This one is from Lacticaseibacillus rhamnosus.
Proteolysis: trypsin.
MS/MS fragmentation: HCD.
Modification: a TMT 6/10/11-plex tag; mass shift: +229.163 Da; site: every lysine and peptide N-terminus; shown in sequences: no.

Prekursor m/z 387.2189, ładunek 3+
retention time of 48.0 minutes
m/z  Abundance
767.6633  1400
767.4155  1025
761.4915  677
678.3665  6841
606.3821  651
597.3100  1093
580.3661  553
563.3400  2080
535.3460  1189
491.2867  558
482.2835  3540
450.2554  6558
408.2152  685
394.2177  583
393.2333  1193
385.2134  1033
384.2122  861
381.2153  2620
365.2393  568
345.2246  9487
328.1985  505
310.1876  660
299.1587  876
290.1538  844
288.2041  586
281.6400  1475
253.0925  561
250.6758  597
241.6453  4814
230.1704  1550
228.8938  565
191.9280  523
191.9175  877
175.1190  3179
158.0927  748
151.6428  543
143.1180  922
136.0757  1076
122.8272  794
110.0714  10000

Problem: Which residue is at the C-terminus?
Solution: Arginine (R)

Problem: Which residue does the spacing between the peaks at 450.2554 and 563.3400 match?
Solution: The distance between the peaks is 113.0846, which fits the residue mass of leucine or isoleucine (L/I), 113.0841.

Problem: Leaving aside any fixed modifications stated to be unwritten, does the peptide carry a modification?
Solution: No.

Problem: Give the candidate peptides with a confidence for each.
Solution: YGLDHGLR
Certainty: firm
Competing matches: n/a

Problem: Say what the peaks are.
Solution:
- H immonium, 110.0714
- Y immonium, 136.0757
- y1-NH3, 158.0927
- y1, 175.1190
- intact tag, 230.1704
- y4++, 241.6453
- int. DH, 253.0925
- y2, 288.2041
- y5-H2O++, 290.1538
- y5++, 299.1587
- y3-NH3, 328.1985
- y3, 345.2246
- a1, 365.2393
- prec-H2O+++, 381.2153
- y7++, 384.2122
- b1, 393.2333
- b5++, 408.2152
- b2, 450.2554
- y4, 482.2835
- a3, 535.3460
- b3, 563.3400
- y5, 597.3100
- b4, 678.3665
- y7, 767.4155

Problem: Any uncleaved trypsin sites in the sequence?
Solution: No missed sites.